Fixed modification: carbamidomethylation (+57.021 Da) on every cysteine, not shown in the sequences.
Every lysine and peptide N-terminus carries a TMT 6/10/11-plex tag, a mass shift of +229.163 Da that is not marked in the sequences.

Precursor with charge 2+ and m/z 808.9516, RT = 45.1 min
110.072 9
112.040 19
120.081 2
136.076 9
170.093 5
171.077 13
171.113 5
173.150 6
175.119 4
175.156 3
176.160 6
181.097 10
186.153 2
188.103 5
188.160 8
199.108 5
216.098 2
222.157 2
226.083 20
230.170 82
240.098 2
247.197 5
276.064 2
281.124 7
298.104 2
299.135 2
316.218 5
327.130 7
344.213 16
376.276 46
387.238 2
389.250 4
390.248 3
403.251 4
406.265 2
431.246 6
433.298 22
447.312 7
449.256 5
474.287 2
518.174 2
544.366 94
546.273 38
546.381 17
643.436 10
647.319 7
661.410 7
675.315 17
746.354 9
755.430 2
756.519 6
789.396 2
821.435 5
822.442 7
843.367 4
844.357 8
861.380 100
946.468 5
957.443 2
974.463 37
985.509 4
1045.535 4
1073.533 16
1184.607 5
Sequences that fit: {"NSDEADLVPAK": "99%"}
Modifications: only the fixed ones | Molecular formula: C64[13C]8H119N15[15N]2O24 | Monoisotopic mass: 1615.8823 Da | Error: +3.9 ppm | Share of listed intensity explained: 67% | Bond coverage: 10 of 10 | From protein: Chromobox protein homolog 1 (Cbx1, P83917) | Organism: Mus musculus | Order taken from the database: none
Peaks accounted for:
cleaved tag	230.170
a1+	316.218
b1+	344.213
y1+	376.276
a2+	403.251
b2+	431.246
y2+	447.312
y3+	544.366
b3+	546.273
y4+	643.436
a4+	647.319
b4+	675.315
b5+	746.354
y5+	756.519
b6-H2O+	843.367
b6-NH3+	844.357
b6+	861.380
a7+	946.468
b7-NH3+	957.443
b7+	974.463
a8+	1045.535
b8+	1073.533

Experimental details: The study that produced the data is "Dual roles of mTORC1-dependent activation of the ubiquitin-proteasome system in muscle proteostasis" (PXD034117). Taxonomy: Mus musculus. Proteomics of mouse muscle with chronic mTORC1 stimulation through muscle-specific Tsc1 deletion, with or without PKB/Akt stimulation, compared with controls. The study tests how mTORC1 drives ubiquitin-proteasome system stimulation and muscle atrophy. Sample details: material: skeletal muscle. Digestion of the proteins employed trypsin. The peptides were measured on Q Exactive HF.